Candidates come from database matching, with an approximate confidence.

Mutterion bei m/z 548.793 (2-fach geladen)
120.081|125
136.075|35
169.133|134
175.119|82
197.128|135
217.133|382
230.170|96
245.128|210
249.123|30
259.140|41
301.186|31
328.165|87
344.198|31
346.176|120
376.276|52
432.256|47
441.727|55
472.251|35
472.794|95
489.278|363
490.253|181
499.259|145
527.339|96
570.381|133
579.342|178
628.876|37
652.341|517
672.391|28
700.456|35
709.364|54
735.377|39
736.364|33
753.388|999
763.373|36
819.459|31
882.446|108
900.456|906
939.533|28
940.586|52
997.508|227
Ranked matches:
* VPFTYGGVTR | 99%
PTMs: none
Calculated monoisotopic mass: 1095.5713 Da
Bonds covered: 7 of 9
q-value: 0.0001
Species: Felis catus
Observed mass: 1095.571 Da
Residues whose order the peaks leave open: G7-T9
Peak assignments: 175.119 -> y1; 432.256 -> y4; 489.278 -> y5; 652.341 -> y6; 753.388 -> y7; 900.456 -> y8; 997.508 -> y9; 499.259 -> y9^2; 197.128 -> b2; 344.198 -> b3; 259.140 -> y2-NH3; 472.251 -> y5-NH3; 735.377 -> y7-H2O; 736.364 -> y7-NH3; 882.446 -> y8-H2O; 441.727 -> y8-H2O^2; 490.253 -> y9-H2O^2; 169.133 -> a2; 217.133 -> int(PF-CO); 245.128 -> int(PF); 249.123 -> int(FT); 328.165 -> int(PFT-H2O); 346.176 -> int(PFT); 120.081 -> immonium F; 136.075 -> immonium Y

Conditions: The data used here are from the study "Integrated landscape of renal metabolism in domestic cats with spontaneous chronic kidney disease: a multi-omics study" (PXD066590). Material from Felis catus was analysed. Conditions of this sample: material: kidney medulla. Digestion: trypsin. Mass spectrometer: Orbitrap Fusion Lumos.